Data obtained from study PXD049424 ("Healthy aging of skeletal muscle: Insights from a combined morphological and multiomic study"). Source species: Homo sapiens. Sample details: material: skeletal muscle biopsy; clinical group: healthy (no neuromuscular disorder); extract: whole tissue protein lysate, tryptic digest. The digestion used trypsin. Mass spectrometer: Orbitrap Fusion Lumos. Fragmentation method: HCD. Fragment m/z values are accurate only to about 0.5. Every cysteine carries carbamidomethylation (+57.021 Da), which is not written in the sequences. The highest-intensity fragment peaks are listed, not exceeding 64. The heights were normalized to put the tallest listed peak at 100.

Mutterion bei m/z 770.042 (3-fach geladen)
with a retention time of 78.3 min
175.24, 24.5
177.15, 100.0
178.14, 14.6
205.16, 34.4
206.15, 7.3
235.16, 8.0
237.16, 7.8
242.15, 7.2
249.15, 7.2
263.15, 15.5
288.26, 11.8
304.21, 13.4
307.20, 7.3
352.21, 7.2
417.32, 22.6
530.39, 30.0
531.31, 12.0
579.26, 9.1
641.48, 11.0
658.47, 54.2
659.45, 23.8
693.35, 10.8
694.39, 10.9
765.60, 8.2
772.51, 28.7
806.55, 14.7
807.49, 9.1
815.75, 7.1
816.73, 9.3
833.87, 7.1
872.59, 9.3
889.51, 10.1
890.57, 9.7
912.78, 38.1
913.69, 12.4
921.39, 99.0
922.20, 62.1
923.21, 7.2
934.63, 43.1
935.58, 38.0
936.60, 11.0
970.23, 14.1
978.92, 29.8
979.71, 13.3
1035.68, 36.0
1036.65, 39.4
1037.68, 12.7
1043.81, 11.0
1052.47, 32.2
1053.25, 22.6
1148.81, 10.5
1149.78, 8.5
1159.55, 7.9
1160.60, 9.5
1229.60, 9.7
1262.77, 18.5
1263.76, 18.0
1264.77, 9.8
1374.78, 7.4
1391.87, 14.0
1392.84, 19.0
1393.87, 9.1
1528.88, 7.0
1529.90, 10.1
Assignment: GFFDPNTHENLTYLQ[+0.9840]LLER (strong); GFFDPNTHEN[+0.9840]LTYLQLLER (very weak)
Positional isomers that this scan does not fully resolve.
Mods: deamidation on Q15; Formula: C105H154N26O33; Calculated monoisotopic mass: 2307.1172 Da; Intensity explained: 53%; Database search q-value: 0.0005; Residues whose order the peaks leave open: G1-F2, P5-T7, E9-N10
Ions assigned (first sequence):
175.24,y1
177.15,a2
205.16,b2
304.21,y2
352.21,b3
417.32,y3
530.39,y4
531.31,y4+i
641.48,y5-H2O
659.45,y5
765.60,y12²⁺
772.51,y6
921.39,y15²⁺
935.58,y7
936.60,y7+i
970.23,y16-H2O²⁺
978.92,y16²⁺
1036.65,y8
1037.68,y8+i
1043.81,y17-H2O²⁺
1052.47,y17²⁺
1159.55,b10
1374.78,y11-H2O
1392.84,y11
1393.87,y11+i
1529.90,y12